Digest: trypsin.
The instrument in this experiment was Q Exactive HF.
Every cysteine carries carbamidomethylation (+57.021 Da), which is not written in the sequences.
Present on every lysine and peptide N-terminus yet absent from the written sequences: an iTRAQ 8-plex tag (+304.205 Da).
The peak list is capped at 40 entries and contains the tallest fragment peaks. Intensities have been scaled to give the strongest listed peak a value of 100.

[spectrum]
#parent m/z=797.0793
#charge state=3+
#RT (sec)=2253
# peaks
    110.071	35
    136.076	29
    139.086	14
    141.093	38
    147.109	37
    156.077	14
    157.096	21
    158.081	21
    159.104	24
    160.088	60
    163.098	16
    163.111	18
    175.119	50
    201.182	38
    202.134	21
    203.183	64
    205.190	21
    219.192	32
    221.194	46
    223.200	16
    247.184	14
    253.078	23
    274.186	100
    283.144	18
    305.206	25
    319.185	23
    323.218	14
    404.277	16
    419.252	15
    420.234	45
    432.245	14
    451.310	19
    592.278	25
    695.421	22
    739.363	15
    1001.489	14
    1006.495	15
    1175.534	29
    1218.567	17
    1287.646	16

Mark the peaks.
175.12 y1 +R | 274.19 y2 +V | 1006.50 y8 | 1218.57 y10 +PD | 420.23 b1 +D | 592.28 b3 +GD | 739.36 b4 +F

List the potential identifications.
DGDFKPDFENQVDVR (confidence 0.99)

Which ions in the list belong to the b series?
b1, b3 and b4.

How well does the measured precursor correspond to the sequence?
Against the calculated m/z of 797.0796, the error is -0.4 ppm.

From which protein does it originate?
Putative basement membrane-specific heparan sulfate proteoglycan core protein-like (C7M84_024879, A0A423TZT5), residues 5 to 19.

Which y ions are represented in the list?
y1, y2, y8 and y10.